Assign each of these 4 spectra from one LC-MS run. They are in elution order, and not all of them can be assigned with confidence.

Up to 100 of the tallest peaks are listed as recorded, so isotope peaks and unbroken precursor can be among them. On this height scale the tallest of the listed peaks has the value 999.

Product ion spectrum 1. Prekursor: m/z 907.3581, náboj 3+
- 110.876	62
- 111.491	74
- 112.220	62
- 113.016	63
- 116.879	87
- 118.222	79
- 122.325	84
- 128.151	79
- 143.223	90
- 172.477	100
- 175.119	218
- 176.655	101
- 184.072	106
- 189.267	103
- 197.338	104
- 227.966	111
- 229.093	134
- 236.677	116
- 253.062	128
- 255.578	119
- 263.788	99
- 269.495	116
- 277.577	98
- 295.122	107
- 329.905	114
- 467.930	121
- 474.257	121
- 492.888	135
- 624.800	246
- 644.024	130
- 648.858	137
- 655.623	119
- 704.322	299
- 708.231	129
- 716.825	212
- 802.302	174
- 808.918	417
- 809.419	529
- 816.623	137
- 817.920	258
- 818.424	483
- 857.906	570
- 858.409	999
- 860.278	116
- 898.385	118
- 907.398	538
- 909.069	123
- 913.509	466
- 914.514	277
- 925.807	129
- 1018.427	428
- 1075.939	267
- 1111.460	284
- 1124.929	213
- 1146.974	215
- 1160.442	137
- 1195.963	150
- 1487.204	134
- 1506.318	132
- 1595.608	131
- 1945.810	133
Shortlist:
  NNTAADTEDEES[+79.9663]DGEDRGGGTSGSLR - 85%
Peak labels: 175.119 (y1) | 229.093 (b2) | 474.257 (y10^2) | 624.800 (y13^2) | 716.825 (y15-98^2) | 1018.427 (y20-98^2) | 1075.939 (y21-98^2) | 1111.460 (y22-98^2) | 1124.929 (y21^2) | 1146.974 (y23-98^2) | 1160.442 (y22^2) | 1195.963 (y23^2)

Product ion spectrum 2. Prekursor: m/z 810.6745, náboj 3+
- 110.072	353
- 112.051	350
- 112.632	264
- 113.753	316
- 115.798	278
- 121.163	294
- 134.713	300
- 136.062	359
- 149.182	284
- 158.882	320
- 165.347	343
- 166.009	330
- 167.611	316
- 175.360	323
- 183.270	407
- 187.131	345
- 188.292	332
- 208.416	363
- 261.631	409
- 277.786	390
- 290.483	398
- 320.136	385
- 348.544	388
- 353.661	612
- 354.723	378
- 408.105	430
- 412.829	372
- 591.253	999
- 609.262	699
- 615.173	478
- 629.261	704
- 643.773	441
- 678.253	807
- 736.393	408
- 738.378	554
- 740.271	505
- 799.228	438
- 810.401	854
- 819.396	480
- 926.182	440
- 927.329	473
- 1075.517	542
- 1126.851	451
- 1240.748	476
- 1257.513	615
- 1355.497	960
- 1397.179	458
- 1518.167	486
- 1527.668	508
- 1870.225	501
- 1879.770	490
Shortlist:
  HEAPSSPLAGQPC[+57.0215]GDDQNAS[+79.9663]PSK - 50%
  HEAPSSPLAGQPC[+57.0215]GDDQNASPS[+79.9663]K - 10%
Positional isomers that this scan does not fully resolve.
Peak labels (top candidate): 110.072 (H immonium) | 320.136 (b3-18) | 353.661 (b7^2) | 591.253 (b6-18) | 609.262 (b6) | 629.261 (y12-98^2) | 678.253 (y12^2) | 819.396 (b8) | 1075.517 (b11) | 1257.513 (y12-98) | 1355.497 (y12)

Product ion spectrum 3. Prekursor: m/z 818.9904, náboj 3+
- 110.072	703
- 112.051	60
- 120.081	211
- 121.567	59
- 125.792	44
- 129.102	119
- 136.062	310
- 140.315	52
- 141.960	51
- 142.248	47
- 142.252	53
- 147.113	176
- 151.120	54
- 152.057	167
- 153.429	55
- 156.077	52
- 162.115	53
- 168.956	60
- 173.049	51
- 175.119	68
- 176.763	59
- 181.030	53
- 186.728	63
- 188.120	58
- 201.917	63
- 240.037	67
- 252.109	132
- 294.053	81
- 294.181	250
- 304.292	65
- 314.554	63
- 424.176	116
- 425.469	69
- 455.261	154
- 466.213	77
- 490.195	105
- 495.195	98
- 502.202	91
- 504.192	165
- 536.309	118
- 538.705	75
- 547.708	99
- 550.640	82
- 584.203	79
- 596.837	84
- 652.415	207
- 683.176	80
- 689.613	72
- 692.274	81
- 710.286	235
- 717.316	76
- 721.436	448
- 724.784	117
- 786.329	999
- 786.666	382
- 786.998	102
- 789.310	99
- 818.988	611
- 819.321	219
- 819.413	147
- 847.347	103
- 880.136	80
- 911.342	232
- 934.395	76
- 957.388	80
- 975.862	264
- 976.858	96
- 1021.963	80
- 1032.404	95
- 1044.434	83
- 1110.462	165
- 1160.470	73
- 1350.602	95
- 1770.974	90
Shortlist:
  HNQDSQHC[+57.0215]SLS[+79.9663]GDEEDELFK - 80%
  HNQDSQHC[+57.0215]S[+79.9663]LSGDEEDELFK - 20%
Positional isomers that this scan does not fully resolve.
Peak labels (top candidate): 110.072 (H immonium) | 120.081 (F immonium) | 129.102 (y1-18) | 147.113 (y1) | 252.109 (b2) | 294.181 (y2) | 424.176 (b7^2) | 495.195 (b4) | 504.192 (b8^2) | 536.309 (y4) | 538.705 (b9-18^2) | 547.708 (b9^2) | 692.274 (b6-18) | 710.286 (b6) | 786.329 (precursor-98^3) | 786.666 (precursor-98^3 M+1) | 786.998 (precursor-98^3 M+2) | 789.310 (b14-98^2) | 818.988 (precursor^3) | 819.321 (precursor^3 M+1) | 847.347 (b7) | 911.342 (b16-98^2) | 975.862 (b17-98^2) | 1032.404 (b18-98^2) | 1110.462 (y19-98^2) | 1350.602 (y12-98)

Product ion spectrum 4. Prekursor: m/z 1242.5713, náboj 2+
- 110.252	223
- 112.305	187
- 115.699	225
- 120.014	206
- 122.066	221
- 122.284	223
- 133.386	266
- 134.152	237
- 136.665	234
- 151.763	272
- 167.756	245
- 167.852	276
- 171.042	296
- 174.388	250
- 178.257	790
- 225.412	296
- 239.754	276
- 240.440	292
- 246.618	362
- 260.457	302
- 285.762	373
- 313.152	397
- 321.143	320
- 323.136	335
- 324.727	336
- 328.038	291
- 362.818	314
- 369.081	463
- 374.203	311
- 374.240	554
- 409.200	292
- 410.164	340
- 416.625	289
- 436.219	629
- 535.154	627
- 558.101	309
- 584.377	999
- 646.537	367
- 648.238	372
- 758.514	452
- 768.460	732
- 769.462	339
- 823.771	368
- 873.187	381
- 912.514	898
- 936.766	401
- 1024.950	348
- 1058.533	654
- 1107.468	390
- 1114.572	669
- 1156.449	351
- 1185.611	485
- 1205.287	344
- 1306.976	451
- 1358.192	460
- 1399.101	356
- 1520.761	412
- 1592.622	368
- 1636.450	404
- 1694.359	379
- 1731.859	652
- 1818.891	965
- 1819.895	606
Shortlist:
  NSS[+79.9663]PSISPNTSFASDGSPSPLGGIK - 75%
  NS[+79.9663]SPSISPNTSFASDGSPSPLGGIK - 15%
Positional isomers that this scan does not fully resolve.
Peak labels (top candidate): 313.152 (internal PNT) | 369.081 (b3) | 374.240 (y4) | 535.154 (b5-18) | 584.377 (y6) | 648.238 (b6-18) | 768.460 (y8) | 769.462 (y8 M+1) | 912.514 (y10) | 1058.533 (y22^2) | 1114.572 (y12) | 1185.611 (y13) | 1520.761 (y16) | 1731.859 (y18) | 1818.891 (y19) | 1819.895 (y19 M+1)

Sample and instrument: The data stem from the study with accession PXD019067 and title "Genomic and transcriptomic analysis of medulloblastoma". The origin of the sample is Mus musculus. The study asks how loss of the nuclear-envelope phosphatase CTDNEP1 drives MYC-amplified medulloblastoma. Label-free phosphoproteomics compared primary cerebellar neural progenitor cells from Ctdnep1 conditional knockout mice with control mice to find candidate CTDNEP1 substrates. The sample: material: cerebellar neural progenitor cells (primary culture); extract: phosphopeptides. The peptides result from digestion with trypsin. Spectra from LTQ Orbitrap Elite.